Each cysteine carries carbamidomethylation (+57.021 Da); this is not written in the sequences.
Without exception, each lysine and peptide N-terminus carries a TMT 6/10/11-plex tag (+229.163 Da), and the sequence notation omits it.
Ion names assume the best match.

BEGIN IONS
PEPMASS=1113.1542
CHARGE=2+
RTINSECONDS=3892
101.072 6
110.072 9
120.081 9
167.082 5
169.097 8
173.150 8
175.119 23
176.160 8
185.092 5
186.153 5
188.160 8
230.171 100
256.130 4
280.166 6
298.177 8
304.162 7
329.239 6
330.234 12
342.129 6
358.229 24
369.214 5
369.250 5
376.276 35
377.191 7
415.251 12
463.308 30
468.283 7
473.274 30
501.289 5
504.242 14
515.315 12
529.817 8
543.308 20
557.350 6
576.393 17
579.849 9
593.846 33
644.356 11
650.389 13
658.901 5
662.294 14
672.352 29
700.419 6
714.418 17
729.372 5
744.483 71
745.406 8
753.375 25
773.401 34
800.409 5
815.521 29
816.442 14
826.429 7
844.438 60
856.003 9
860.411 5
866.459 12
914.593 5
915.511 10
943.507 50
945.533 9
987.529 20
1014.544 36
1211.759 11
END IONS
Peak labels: y1 = 376.276, y2 = 463.308, y3 = 576.393, y5 = 744.483, y6 = 815.521, y7 = 914.593, y10 = 1211.759, b1 = 358.229, b2 = 415.251, b3 = 543.308, b4 = 672.352, b5 = 773.401, b6 = 844.438, b7 = 943.507, b8 = 1014.544, b6-H2O = 826.429, a1 = 330.234, a3 = 515.315, a4 = 644.356, a5 = 745.406, a6 = 816.442, a7 = 915.511, internal PS-H2O = 167.082, internal AP = 169.097, internal PS = 185.092, internal APS = 256.130, internal PSL-H2O = 280.166, internal PSL = 298.177, internal APSL = 369.214, internal PSLVA = 468.283, imm. Q = 101.072, tag ion = 230.171
Matches:
1) QGQETAVAPSLVAPALSK: 99%
Modifications: only the fixed ones
Elemental formula: C93[13C]8H171N23[15N]2O30
Calculated monoisotopic mass: 2224.2833 Da
Matched intensity: 66%
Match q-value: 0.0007
Protein: Microtubule-associated protein RP/EB family member 1 (Mapre1, Q61166)
Organism: Mus musculus
Neutral mass: 2224.294 Da
Stretches of unproven order: P9-L11, P14-A15

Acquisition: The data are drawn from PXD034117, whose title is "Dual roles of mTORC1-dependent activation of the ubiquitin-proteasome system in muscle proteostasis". The sample under study is from Mus musculus. Recorded for this sample: material: skeletal muscle. Peptides were produced with trypsin as the protease. Tandem mass spectra were obtained on Q Exactive HF.